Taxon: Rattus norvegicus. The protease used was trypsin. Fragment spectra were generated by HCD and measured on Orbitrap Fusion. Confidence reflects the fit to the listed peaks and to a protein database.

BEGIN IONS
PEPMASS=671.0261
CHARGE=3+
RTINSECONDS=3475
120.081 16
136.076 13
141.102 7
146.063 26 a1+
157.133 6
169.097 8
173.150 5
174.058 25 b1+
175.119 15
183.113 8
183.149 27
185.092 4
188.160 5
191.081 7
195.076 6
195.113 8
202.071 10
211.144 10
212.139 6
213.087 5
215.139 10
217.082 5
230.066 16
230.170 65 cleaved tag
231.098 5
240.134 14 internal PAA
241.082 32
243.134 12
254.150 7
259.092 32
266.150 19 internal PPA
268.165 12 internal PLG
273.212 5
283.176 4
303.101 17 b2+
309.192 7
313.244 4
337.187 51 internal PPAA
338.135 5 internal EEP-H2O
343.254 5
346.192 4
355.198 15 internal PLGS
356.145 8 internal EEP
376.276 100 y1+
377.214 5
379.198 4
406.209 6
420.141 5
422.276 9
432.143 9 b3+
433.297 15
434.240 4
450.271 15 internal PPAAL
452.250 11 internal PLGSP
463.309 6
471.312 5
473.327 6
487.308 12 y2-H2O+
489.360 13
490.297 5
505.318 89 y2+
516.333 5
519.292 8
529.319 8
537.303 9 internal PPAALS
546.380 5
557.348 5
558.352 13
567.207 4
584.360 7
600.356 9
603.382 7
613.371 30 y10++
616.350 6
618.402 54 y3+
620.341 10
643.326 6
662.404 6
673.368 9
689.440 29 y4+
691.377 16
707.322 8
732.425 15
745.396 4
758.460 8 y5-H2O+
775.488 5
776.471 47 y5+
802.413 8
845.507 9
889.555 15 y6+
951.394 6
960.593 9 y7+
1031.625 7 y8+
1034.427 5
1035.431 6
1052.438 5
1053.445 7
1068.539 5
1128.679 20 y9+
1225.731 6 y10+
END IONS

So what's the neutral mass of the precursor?
(m/z − 1.00728) × 3 = 2010.056 Da.

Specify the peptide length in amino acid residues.
Its length is 17 residues.

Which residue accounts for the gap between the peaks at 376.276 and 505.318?
Here the gap is 129.042, a match for glutamate (E) with its residue mass of 129.043.

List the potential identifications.
[Acetyl]-MEEPLGSPPAALSALEK[TMT6plex]
How sure: 99%
Other contenders: none

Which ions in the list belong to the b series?
b1, b2 and b3.

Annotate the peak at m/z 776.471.
Assignment for m/z 776.471: y5+, i.e. the last 5 residues (SALEK), charge 1+.

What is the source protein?
RILP-like protein 1 (Rilpl1, D3ZUQ0), residues 1 to 17 (other genes whose proteins hold it: 1).